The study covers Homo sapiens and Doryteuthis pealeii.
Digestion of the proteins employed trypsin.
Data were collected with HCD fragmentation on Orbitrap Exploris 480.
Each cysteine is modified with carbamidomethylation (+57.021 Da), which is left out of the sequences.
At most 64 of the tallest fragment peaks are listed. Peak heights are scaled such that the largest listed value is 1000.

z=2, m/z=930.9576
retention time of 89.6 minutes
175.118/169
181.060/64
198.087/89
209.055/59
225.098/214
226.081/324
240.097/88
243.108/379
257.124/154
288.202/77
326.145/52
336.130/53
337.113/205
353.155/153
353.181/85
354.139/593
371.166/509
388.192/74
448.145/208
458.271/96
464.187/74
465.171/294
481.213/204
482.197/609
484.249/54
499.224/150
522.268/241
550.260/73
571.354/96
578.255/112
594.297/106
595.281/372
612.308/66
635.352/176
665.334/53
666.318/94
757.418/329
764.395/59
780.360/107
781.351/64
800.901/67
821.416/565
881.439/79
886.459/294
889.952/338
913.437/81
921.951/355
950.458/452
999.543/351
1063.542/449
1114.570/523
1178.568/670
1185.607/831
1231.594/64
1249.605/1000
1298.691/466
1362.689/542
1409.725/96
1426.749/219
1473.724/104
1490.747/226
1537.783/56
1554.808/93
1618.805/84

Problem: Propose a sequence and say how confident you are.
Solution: QNQQLADLEGEISM[Oxidation]LR
How sure: 0.99

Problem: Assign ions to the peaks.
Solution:
175.118,y1+
225.098,b2-H2O+
226.081,b2-NH3+
243.108,b2+
257.124,int. QQ
288.202,y2+
353.155,b3-H2O+
354.139,b3-NH3+
371.166,b3+
458.271,y4-CH4SO+
481.213,b4-H2O+
482.197,b4-NH3+
484.249,int. NQQL
499.224,b4+
522.268,y4+
571.354,y5-CH4SO+
594.297,b5-H2O+
595.281,b5-NH3+
612.308,b5+
635.352,y5+
665.334,b6-H2O+
666.318,b6-NH3+
757.418,y7-CH4SO+
764.395,y6+
780.360,b7-H2O+
781.351,b7-NH3+
800.901,y14-H2O++
821.416,y7+
886.459,y8-CH4SO+
921.951,prec-H2O++
950.458,y8+
999.543,y9-CH4SO+
1063.542,y9+
1114.570,y10-CH4SO+
1178.568,y10+
1185.607,y11-CH4SO+
1231.594,y11-H2O+
1249.605,y11+
1298.691,y12-CH4SO+
1362.689,y12+
1426.749,y13-CH4SO+
1473.724,y13-NH3+
1490.747,y13+
1554.808,y14-CH4SO+
1618.805,y14+